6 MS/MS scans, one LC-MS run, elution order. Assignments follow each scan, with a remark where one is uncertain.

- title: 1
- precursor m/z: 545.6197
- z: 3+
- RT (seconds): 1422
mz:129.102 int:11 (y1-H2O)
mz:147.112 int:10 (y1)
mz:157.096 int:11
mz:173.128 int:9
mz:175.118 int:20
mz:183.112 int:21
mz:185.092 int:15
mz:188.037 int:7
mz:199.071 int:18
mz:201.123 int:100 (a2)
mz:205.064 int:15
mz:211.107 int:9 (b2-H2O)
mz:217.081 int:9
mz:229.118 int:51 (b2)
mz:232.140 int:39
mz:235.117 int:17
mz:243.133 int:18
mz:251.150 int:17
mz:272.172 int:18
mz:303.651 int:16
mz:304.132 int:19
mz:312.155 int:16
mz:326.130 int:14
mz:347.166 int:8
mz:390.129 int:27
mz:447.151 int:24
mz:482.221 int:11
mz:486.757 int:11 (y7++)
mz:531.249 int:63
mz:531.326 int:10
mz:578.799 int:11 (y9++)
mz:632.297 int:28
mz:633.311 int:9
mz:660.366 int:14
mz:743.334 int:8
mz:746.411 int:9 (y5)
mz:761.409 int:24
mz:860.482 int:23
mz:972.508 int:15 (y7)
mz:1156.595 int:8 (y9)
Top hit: DLLHPSPEEEK[+57.0215]RK
Posterior probability: 35%

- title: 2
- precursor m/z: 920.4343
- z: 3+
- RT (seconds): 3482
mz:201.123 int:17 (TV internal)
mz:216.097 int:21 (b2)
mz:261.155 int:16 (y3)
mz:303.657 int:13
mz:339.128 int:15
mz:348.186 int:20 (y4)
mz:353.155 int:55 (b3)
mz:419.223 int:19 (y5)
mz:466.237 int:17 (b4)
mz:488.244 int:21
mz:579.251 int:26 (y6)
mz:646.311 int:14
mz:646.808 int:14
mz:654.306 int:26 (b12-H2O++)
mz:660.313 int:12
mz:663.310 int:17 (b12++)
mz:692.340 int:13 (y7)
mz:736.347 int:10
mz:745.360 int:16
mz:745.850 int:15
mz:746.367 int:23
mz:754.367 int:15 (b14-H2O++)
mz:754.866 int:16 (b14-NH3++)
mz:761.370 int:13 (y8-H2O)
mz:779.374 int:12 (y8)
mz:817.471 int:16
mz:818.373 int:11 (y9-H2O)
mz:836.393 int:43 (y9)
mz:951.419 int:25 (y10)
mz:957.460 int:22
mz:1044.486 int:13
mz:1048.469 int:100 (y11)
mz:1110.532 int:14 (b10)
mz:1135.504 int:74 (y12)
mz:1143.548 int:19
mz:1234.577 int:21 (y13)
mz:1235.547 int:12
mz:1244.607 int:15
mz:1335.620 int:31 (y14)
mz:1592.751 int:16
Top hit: TNHIGH[+15.9949]TGYLNTVTVSPDGSLC[+57.0215]ASGGK
Posterior probability: 30%

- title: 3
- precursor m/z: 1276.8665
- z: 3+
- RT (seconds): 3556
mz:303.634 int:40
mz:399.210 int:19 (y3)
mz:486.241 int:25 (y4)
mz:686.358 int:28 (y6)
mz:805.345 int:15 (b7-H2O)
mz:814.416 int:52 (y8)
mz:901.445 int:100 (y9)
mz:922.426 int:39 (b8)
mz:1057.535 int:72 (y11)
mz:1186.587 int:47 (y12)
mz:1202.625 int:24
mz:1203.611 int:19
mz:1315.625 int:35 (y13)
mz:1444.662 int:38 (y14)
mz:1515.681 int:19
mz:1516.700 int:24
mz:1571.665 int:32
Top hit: EGEQEIHVAQGEDDEEEEEEAEEEGVSGASLSSHR via the M+2 peak
Posterior probability: 85%
Source protein: Pericentriolar material 1 protein (PCM1, Q15154); Residues the ladder does not order: E1-V8, A9-A21, G25-V26, G28-A29, S30-L31, S33-R35

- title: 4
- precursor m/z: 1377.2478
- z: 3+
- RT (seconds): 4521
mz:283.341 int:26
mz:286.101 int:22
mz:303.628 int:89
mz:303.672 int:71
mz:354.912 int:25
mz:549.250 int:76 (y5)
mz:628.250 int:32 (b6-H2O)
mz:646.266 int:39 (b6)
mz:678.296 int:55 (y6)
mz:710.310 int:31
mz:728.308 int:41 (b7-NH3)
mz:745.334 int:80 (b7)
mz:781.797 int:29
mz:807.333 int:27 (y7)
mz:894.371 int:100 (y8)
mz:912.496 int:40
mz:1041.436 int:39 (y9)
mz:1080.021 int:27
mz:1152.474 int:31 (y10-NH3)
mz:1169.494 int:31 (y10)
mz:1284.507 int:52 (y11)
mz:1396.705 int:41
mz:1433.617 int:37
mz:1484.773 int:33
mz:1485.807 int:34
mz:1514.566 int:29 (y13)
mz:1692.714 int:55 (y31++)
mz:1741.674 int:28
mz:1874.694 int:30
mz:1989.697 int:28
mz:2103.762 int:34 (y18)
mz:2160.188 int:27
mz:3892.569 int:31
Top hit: VESSENVPSPTHPPVVINAADDDEDDDDQFSEEGDETK via the M+1 peak
Posterior probability: 90%
Source protein: Zinc finger CCCH domain-containing protein 11A (ZC3H11A, O75152); Residues the ladder does not order: V1-N6, P8-A20, D21-D25, G34-K38

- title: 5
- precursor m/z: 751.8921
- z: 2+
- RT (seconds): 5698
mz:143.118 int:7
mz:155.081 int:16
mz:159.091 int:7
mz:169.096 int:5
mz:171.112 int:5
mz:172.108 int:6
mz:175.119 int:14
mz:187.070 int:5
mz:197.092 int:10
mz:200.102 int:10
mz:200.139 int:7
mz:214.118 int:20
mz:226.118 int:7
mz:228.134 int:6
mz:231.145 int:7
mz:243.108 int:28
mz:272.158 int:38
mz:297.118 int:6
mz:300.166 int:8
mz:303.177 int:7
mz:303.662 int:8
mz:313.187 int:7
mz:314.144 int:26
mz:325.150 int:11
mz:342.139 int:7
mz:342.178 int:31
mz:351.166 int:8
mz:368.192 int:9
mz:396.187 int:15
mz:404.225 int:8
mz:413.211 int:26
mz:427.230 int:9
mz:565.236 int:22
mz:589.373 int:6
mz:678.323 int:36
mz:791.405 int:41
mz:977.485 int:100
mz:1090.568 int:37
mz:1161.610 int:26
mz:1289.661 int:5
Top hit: unidentified

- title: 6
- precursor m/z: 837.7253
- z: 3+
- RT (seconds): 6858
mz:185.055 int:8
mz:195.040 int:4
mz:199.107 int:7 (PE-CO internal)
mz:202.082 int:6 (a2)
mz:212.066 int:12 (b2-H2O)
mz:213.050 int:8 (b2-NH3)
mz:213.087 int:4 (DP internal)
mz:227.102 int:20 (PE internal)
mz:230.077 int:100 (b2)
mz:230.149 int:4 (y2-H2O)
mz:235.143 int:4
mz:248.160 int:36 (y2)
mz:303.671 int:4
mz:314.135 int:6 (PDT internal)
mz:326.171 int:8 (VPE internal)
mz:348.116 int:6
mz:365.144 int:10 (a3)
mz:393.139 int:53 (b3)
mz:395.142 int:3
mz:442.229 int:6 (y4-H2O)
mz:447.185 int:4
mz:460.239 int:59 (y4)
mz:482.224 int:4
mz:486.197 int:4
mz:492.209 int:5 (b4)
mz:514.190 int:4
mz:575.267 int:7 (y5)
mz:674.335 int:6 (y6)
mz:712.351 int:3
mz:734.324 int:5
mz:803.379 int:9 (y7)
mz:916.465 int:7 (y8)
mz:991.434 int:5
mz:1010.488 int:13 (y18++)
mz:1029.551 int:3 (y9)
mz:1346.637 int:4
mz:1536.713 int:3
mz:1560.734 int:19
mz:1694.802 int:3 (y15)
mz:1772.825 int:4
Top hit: DNYVPEVSALDQEIIEVDPDTK plus a sodium ion in place of a proton (+21.982 Da), site not determined
Posterior probability: 90%
Source protein: Small ribosomal subunit protein eS17 (RPS17, P08708)

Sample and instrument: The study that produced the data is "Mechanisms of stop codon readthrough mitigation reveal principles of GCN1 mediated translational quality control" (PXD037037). The study covers Caenorhabditis elegans and Homo sapiens. The study examines how metazoan cells clear proteins made by stop codon readthrough into the 3′UTR, involving the BAG6 chaperone complex and the ribosome collision sensor GCN1. Proteomics covers affinity pull-downs (GFP-Trap interactome and mRNA pull-down of a YFP reporter) from C. elegans and samples from human HEK293 cells. Protein cleavage by trypsin. Instrument: Q Exactive HF, HCD.